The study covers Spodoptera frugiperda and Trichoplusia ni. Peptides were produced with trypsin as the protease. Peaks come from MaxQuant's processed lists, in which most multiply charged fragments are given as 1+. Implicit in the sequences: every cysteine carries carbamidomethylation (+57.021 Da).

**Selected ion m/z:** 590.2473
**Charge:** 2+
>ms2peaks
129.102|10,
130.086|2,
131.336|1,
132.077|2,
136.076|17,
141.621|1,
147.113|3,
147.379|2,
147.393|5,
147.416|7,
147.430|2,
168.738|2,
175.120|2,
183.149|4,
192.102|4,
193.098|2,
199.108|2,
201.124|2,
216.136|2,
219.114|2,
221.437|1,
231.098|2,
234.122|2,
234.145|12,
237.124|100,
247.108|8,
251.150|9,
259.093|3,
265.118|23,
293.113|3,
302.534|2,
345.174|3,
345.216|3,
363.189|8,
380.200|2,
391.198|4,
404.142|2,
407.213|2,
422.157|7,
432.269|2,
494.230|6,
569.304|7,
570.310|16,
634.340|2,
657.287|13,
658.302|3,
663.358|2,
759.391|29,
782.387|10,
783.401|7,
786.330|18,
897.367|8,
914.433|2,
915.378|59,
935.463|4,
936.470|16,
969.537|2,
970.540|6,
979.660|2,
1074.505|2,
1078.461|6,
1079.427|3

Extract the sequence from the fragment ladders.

For the precursor at m/z 590.2473 in charge state 2+, the neutral mass is 1178.480 Da.

y ladder (C-terminus first), start = water + proton (19.018):
y1 147.113: +128.095 = K
y2 234.145: +87.032 = S
y3 363.189: +129.044 = E
y4 494.230: +131.041 = M
y5 657.287: +163.057 = Y
y6 786.330: +129.043 = E
y7 915.378: +129.048 = E
The last y ion falls 264.11 short of MH+, which corresponds to possibly T + Y (order not shown)

Together the steps give (264.11 Da)EEYMESK, with each open stretch written as its mass.

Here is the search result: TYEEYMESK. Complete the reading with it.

TY accounts for the 264.11 gap (calc. 264.111).
The peptide's calculated mass is 1178.480 Da.

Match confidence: almost certain
Marked peaks: 129.102 y1-H2O; 130.086 y1-NH3; 136.076 immonium Y; 147.113 y1; 216.136 y2-H2O; 231.098 int. EE-CO; 234.145 y2; 237.124 a2; 247.108 b2-H2O; 259.093 int. EE; 265.118 b2; 293.113 int. YE; 345.174 y3-H2O; 363.189 y3; 422.157 int. YEE; 494.230 y4; 657.287 y5; 786.330 y6; 897.367 y7-H2O; 915.378 y7